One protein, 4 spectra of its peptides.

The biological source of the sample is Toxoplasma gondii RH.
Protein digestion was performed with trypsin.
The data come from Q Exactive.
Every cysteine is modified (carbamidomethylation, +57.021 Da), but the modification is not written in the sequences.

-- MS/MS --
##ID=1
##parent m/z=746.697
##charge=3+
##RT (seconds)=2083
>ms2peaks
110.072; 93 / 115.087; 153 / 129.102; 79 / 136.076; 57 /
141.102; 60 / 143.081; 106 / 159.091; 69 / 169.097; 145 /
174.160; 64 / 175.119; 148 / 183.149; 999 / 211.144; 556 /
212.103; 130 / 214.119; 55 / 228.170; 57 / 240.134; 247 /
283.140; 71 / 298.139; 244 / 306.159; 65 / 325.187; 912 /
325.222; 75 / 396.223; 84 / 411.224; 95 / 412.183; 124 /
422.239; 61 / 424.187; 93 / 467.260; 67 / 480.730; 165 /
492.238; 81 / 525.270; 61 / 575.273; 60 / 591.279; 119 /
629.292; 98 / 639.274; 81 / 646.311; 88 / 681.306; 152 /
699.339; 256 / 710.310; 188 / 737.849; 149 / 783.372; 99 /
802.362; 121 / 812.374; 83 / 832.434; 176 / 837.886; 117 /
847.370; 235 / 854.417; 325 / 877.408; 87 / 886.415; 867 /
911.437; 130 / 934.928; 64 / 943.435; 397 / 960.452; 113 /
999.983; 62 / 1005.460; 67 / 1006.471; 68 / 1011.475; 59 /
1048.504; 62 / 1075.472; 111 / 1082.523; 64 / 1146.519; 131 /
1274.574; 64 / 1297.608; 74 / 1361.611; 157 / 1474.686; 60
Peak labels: 175.119 is y(1)+; 306.159 is y(2)+; 492.238 is y(3)+; 639.274 is y(4)+; 710.310 is y(5)+; 847.370 is y(6)+; 424.187 is y(6)++; 960.452 is y(7)+; 480.730 is y(7)++; 1075.472 is y(8)+; 1146.519 is y(9)+; 1274.574 is y(10)+; 1361.611 is y(11)+; 681.306 is y(11)++; 1474.686 is y(12)+; 737.849 is y(12)++; 802.362 is y(13)++; 837.886 is y(14)++; 886.415 is y(15)++; 943.435 is y(16)++; 999.983 is y(17)++; 1048.504 is y(18)++; 699.339 is y(18)+++; 143.081 is b(2)+; 240.134 is b(3)+; 467.260 is b(5)+; 575.273 is y(4)-CH4SO+; 646.311 is y(5)-CH4SO+; 783.372 is y(6)-CH4SO+; 1011.475 is y(8)-CH4SO+; 1082.523 is y(9)-CH4SO+; 1297.608 is y(11)-CH4SO+; 854.417 is y(15)-CH4SO++; 877.408 is y(15)-H2O++; 911.437 is y(16)-CH4SO++; 934.928 is y(16)-NH3++; 115.087 is a(2)+; 141.102 is internal AP-CO; 169.097 is internal AP; 183.149 is internal PI-CO; 211.144 is internal PI; 212.103 is internal NP; 283.140 is internal NPA; 298.139 is internal PAE; 325.187 is internal PIN; 396.223 is internal APIN; 411.224 is internal PAEL; 412.183 is internal NPAE; 422.239 is internal PINP; 110.072 is imm(H); 159.091 is imm(W)
Ranking:
1. AAPINPAELSQADIHAM(+15.99)WMR, high

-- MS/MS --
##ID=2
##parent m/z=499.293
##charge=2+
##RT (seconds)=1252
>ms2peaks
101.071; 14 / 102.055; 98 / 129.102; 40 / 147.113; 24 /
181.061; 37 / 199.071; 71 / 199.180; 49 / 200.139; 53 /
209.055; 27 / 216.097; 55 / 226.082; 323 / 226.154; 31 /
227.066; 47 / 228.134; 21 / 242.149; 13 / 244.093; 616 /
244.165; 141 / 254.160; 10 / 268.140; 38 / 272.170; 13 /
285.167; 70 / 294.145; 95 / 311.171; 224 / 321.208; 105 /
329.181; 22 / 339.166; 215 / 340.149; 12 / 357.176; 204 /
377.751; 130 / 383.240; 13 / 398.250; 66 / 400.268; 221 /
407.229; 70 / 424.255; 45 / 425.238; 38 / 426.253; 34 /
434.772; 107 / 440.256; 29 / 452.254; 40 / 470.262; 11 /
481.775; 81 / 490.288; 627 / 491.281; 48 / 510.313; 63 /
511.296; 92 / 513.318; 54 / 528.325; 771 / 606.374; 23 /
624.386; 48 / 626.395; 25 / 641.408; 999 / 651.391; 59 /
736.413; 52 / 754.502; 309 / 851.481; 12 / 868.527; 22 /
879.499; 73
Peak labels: 147.113 is y(1)+; 244.165 is y(2)+; 400.268 is y(3)+; 528.325 is y(4)+; 641.408 is y(5)+; 321.208 is y(5)++; 754.502 is y(6)+; 377.751 is y(6)++; 868.527 is y(7)+; 434.772 is y(7)++; 244.093 is b(2)+; 357.176 is b(3)+; 470.262 is b(4)+; 851.481 is b(7)+; 129.102 is y(1)-H2O+; 226.154 is y(2)-H2O+; 383.240 is y(3)-NH3+; 510.313 is y(4)-H2O+; 511.296 is y(4)-NH3+; 624.386 is y(5)-NH3+; 426.253 is y(7)-NH3++; 226.082 is b(2)-H2O+; 227.066 is b(2)-NH3+; 339.166 is b(3)-H2O+; 340.149 is b(3)-NH3+; 452.254 is b(4)-H2O+; 736.413 is b(6)-H2O+; 102.055 is a(1)+; 216.097 is a(2)+; 329.181 is a(3)+; 490.288 is precursor-H2O++; 200.139 is internal NI-CO; 228.134 is internal NI; 242.149 is internal IQ; 254.160 is internal RP; 285.167 is internal QR; 398.250 is internal IQR; 101.071 is imm(Q)
Ranking:
1. ENIIQRPK, high

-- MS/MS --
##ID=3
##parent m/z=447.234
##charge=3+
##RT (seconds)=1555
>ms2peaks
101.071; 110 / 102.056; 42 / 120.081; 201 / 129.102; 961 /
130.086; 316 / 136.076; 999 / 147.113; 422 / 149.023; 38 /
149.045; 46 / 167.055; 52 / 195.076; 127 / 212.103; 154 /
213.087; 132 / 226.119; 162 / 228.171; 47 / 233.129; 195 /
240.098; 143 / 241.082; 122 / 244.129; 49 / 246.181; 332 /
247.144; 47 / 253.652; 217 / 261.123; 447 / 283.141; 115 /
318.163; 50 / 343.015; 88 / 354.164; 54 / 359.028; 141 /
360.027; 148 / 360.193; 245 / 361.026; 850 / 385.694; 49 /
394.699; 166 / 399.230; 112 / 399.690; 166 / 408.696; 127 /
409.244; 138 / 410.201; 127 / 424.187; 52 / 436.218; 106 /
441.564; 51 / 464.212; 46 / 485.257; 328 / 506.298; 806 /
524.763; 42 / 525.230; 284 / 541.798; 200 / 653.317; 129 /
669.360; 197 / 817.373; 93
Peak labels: 147.113 is y(1)+; 246.181 is y(2)+; 409.244 is y(3)+; 506.298 is y(4)+; 253.652 is y(4)++; 669.360 is y(5)+; 399.230 is y(6)++; 485.257 is y(8)++; 541.798 is y(9)++; 129.102 is y(1)-H2O+; 130.086 is y(1)-NH3+; 228.171 is y(2)-H2O+; 240.098 is b(2)-H2O+; 241.082 is b(2)-NH3+; 354.164 is b(3)-NH3+; 410.201 is b(4)-H2O+; 525.230 is b(5)-H2O+; 817.373 is b(7)-NH3+; 408.696 is b(7)-H2O++; 101.071 is a(1)+; 233.129 is internal YP-CO; 244.129 is internal DK; 261.123 is internal YP; 360.193 is internal PYV; 424.187 is internal YPY; 464.212 is internal GDKY; 102.056 is imm(E); 136.076 is imm(Y)
Ranking:
1. QELGDKYPYVK, high

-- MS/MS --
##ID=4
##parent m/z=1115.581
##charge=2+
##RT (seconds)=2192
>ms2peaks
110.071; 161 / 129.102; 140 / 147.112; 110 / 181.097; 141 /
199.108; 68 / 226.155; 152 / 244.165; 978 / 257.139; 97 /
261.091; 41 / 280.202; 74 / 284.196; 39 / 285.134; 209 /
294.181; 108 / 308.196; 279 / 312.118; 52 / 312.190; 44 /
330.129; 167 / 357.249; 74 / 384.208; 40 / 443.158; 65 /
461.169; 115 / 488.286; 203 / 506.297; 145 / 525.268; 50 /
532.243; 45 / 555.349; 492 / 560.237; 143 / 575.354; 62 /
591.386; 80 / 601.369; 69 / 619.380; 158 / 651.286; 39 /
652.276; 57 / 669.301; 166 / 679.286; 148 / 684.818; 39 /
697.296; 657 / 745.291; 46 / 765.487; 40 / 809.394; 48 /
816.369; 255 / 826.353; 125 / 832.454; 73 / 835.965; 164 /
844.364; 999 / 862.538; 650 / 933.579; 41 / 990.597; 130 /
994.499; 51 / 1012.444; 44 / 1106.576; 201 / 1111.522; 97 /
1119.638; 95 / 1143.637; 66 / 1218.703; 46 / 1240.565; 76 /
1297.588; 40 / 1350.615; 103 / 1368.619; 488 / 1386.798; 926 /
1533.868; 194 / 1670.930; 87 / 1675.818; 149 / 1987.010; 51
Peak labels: 147.112 is y(1)+; 244.165 is y(2)+; 357.249 is y(3)+; 555.349 is y(5)+; 765.487 is y(7)+; 862.538 is y(8)+; 933.579 is y(9)+; 990.597 is y(10)+; 1119.638 is y(11)+; 1218.703 is y(12)+; 1386.798 is y(14)+; 1533.868 is y(15)+; 1670.930 is y(16)+; 835.965 is y(16)++; 330.129 is b(3)+; 461.169 is b(4)+; 560.237 is b(5)+; 697.296 is b(6)+; 844.364 is b(7)+; 1111.522 is b(10)+; 1240.565 is b(11)+; 1297.588 is b(12)+; 1368.619 is b(13)+; 684.818 is b(13)++; 1675.818 is b(16)+; 1987.010 is b(19)+; 129.102 is y(1)-H2O+; 226.155 is y(2)-H2O+; 312.118 is b(3)-H2O+; 443.158 is b(4)-H2O+; 679.286 is b(6)-H2O+; 826.353 is b(7)-H2O+; 1350.615 is b(13)-H2O+; 532.243 is a(5)+; 669.301 is a(6)+; 816.369 is a(7)+; 1106.576 is precursor-H2O++; 181.097 is internal PT-H2O; 199.108 is internal PT; 257.139 is internal HF-CO; 261.091 is internal EM; 285.134 is internal HF; 294.181 is internal LPT-H2O; 308.196 is internal PPL; 312.190 is internal LPT; 506.297 is internal PPLPT; 525.268 is internal PAVEGA; 619.380 is internal PPLPTI; 110.071 is imm(H)
Ranking:
1. EAEMVHFPAVEGAPPLPTIPK, high

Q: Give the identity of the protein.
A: Alveolin domain containing intermediate filament IMC1 (BN1205_024030, A0A0F7V263).

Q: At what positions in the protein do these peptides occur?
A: ENIIQRPK (174-181), EAEMVHFPAVEGAPPLPTIPK (295-315), AAPINPAELSQADIHAMWMR (420-439), QELGDKYPYVK (450-460).

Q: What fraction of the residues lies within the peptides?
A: 10% of the protein: 60 of 609 residues.